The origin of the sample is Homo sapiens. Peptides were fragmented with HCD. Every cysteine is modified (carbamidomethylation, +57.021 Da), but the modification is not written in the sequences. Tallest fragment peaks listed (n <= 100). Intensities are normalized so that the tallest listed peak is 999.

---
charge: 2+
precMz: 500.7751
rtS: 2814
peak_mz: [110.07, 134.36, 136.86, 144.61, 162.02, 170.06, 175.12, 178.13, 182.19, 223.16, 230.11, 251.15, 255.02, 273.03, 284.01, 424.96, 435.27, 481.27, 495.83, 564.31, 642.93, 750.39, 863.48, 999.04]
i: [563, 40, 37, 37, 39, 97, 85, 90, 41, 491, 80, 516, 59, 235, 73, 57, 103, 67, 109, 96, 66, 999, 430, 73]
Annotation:
175.12 → y1 +R
435.27 → y3 +FI
564.31 → y4 +E
750.39 → y5 +W
863.48 → y6 +L
251.15 → b2 +HL
223.16 → a2
110.07 → imm(H)
Best candidate: HLWEFIR (confidence 99%)
Molecular formula: C49H69N13O10 | Calculated mass: 999.5290 Da | Bond coverage: 5 of 6 | Observed mass: 999.536 Da | Order not shown by the fragments: F5-I6